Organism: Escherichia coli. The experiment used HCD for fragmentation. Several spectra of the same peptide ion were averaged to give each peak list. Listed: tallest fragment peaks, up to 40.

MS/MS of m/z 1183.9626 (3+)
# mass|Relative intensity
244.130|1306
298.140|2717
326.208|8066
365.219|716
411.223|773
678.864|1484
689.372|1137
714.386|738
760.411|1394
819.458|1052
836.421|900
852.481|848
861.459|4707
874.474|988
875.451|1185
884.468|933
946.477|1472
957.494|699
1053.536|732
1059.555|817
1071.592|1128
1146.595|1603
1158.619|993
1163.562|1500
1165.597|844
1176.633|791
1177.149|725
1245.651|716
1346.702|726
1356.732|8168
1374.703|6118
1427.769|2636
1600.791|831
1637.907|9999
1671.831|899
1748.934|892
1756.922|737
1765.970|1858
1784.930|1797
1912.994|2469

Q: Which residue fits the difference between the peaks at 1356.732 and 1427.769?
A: The interval measures 71.037 and matches alanine (A), residue mass 71.037.

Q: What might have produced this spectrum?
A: RSFGGAIATPLSSEPEAIQPIAPLSLAQQMEIAR, confident

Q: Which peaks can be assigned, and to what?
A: {"1637.91": "y15", "1356.73": "y12", "1374.70": "b14", "861.46": "b9", "298.14": "int. PEA", "1427.77": "y13", "1912.99": "b19", "1765.97": "y16", "1784.93": "b18", "1146.60": "y10", "678.86": "y12++", "946.48": "y8", "760.41": "b8", "875.45": "y7", "689.37": "b7", "1071.59": "b11", "819.46": "y15++", "1158.62": "b12", "874.47": "y16-H2O++", "836.42": "b17++", "1671.83": "b17", "1748.93": "y16-NH3", "1600.79": "b16", "1059.56": "y9", "411.22": "int. PEAI", "714.39": "y13++", "1756.92": "a18", "1053.54": "b21-NH3++", "1346.70": "a14", "1245.65": "b13"}